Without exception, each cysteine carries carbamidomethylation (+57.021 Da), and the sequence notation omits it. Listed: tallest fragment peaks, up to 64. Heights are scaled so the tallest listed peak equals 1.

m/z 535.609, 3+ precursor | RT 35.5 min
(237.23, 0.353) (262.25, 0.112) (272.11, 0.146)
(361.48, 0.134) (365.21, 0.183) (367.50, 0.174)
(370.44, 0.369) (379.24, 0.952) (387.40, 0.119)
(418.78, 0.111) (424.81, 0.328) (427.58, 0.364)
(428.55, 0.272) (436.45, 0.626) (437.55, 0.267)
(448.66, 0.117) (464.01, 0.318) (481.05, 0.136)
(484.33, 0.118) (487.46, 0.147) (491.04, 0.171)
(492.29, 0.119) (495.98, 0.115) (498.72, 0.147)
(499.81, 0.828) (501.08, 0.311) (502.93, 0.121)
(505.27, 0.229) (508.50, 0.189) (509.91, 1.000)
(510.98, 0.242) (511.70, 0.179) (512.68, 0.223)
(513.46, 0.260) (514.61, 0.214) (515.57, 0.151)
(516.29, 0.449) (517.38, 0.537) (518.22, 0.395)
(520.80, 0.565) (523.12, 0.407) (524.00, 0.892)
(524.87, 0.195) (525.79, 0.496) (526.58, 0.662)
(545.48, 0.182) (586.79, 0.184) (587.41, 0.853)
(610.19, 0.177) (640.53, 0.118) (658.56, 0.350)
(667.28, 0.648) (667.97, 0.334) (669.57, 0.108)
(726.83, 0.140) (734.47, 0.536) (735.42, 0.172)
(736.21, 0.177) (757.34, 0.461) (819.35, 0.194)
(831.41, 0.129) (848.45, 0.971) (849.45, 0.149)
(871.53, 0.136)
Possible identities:
1. K[Label:13C(6)]HPDSSVNFAEFSK[Label:13C(6)] - 0.99
Mods: a heavy SILAC label on K1 and a heavy SILAC label on K14 | Monoisotopic mass: 1603.8033 Da | Bonds covered: 8 of 13 | Protein's organism: Mus musculus | Measured neutral mass: 1603.805 Da | Order taken from the database: P3-D4, S5-V7, F12-K14
Peak assignments:
387.40 y3
516.29 y4
587.41 y5
734.47 y6
848.45 y7
424.81 y7++
667.28 y12++
736.21 y13++
484.33 b4
757.34 b7
379.24 b7++
871.53 b8
436.45 b8++
509.91 b9++
545.48 b10++
831.41 y7-NH3
726.83 b13++ or y13-H2O++
735.42 y6 iso1
849.45 y7 iso1

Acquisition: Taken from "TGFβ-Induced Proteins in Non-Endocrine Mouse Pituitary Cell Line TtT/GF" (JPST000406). The specimen is from Mus musculus. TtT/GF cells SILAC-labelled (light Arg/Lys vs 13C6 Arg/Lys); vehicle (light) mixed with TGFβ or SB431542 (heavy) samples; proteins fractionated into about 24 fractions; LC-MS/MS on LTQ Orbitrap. Conditions of this sample: strain: TtT/GF; material: cultured cells; silac mix: vehicle (light) and TGFβ (heavy); fraction: fraction 14. Protease used: trypsin. Acquisition was done on LTQ Orbitrap. Low-resolution MS/MS; allow 0.5 m/z on fragment masses.